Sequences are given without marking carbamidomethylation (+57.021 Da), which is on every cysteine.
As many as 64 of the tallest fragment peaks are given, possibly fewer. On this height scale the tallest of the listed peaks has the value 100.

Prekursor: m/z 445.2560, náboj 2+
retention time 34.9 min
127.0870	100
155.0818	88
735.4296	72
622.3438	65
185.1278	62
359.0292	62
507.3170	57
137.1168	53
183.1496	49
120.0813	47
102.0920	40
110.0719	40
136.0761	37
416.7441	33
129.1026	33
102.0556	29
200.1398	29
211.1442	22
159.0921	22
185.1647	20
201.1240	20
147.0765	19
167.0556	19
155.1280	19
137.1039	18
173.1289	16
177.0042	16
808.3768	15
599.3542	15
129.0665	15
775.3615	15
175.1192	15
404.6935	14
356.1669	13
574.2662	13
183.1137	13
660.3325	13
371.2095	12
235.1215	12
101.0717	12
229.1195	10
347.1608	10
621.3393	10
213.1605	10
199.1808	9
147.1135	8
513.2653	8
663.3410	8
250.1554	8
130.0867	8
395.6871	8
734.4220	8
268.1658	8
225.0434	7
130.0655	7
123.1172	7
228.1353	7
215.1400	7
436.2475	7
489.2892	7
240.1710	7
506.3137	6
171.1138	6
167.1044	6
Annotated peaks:
y1	185.1278
y2	371.2095
y3	507.3170
y4	622.3438
y5	735.4296
y6++	416.7441
b2	155.0818
b3	268.1658
b3-H2O	250.1554
a2	127.0870
a3	240.1710
prec-H2O++	436.2475
imm W	159.0921
Best candidate: GPLDK[Label:13C(6)15N(2)]WR[Label:13C(6)15N(4)]
Certainty: confident, 99%
PTMs: a heavy SILAC label on K5 and a heavy SILAC label on R7; Formula: C28[13C]12H62N6[15N]6O10; Calculated monoisotopic mass: 888.4937 Da; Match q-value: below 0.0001; Observed mass: 888.497 Da; Order not shown by the fragments: none

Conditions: Experimental condition: organism: Homo sapiens; hepatitis C virus; strain: Huh7.5; material: cell lysate streptavidin pull-down; extract: biotinylated proteins, streptavidin enrichment, in-gel trypsin digest. Proteolytic enzyme: trypsin. The fragmentation method was HCD, and the measurements were made on Q Exactive.